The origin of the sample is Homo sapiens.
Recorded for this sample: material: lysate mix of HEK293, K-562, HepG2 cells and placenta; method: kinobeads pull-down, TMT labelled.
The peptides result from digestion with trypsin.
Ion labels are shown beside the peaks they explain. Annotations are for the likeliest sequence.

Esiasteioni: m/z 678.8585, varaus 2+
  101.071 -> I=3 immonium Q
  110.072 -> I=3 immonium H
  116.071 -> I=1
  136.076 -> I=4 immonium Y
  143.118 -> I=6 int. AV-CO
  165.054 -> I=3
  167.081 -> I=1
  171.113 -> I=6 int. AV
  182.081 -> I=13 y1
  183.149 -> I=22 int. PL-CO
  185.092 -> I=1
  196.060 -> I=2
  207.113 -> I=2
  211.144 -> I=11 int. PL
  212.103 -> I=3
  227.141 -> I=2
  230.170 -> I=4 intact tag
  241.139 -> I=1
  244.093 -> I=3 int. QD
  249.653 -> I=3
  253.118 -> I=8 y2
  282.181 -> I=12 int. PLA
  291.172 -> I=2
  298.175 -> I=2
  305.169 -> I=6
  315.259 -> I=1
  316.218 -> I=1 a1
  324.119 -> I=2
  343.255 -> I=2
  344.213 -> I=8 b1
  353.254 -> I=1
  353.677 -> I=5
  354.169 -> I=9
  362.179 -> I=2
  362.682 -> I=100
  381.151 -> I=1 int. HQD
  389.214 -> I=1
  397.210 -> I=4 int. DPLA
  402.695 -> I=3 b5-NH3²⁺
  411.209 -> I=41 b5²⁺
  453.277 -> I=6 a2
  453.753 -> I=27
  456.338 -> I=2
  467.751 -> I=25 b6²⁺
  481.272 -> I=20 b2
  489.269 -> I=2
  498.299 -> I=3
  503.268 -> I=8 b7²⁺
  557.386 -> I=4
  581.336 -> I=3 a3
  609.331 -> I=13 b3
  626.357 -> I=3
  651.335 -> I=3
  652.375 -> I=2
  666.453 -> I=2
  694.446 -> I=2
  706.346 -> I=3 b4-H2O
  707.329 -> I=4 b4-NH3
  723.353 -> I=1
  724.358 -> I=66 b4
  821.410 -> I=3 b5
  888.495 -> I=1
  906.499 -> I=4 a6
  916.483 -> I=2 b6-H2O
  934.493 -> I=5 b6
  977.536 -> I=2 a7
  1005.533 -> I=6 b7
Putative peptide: [TMT6plex]-NHQDPLAVAY
Match probability: 0.99
Chemical formula: C58[13C]4H94N15[15N]O18 | Calculated monoisotopic mass: 1355.7037 Da | Precursor mass error: -0.9 ppm | Bonds covered: 9 of 9 | Protein match: 5'-AMP-activated protein kinase catalytic subunit alpha-1 (PRKAA1, Q13131) | Protein positions: 326-335 | Species: Homo sapiens | Observed mass: 1355.702 Da | Order not fixed by the main ion series: none